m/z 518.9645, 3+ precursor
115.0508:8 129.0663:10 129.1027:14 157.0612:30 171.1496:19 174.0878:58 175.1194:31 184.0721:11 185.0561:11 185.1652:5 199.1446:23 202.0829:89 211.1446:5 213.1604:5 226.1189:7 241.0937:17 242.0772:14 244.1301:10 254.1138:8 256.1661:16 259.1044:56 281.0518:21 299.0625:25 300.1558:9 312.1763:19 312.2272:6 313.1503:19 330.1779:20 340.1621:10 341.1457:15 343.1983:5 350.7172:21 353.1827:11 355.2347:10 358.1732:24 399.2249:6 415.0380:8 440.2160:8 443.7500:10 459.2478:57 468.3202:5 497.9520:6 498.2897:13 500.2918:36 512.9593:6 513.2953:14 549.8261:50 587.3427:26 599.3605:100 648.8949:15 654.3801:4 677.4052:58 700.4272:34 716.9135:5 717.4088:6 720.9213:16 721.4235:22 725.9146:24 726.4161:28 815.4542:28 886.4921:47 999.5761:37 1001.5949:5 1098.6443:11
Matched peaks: 599.36 y10++, 202.08 b2, 677.41 y12++, 174.09 a2, 459.25 y3, 259.10 b3, 549.83 y9++, 886.49 y7, 999.58 y8, 500.29 y8++, 700.43 y5, 175.12 y1, 815.45 y6, 587.34 y4, 358.17 b4, 199.14 internal VV, 721.42 y13++ 13C, 350.72 y5++, 330.18 a4, 171.15 internal VV-CO, 312.18 y2, 241.09 b3-H2O, 256.17 internal GVV, 720.92 y13++, 341.15 b4-NH3, 648.89 y11++, 242.08 b3-NH3, 1098.64 y9, 185.06 b2-NH3, 184.07 b2-H2O, 443.75 y7++, 355.23 internal GVVV, 244.13 internal SGV, 340.16 b4-H2O, 300.16 internal LAD, 440.22 b5-NH3, 226.12 internal SGV-H2O, 312.23 internal VVL, 399.22 y6-H2O++, 512.96 p-H2O+++, 213.16 internal VL, 185.17 internal VL-CO, 343.20 internal SGVV
Top hit: NSGVVVLADLKFHR [0.99]
Error: +2.5 ppm
Share of listed intensity explained: 80%
From protein: Copine-7 (CPNE7, Q9UBL6)
Position in protein: 354-367
Protein's organism: Homo sapiens

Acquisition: The sample was prepared from Homo sapiens. Peptides were generated by digestion with trypsin. Spectra were acquired by HCD fragmentation.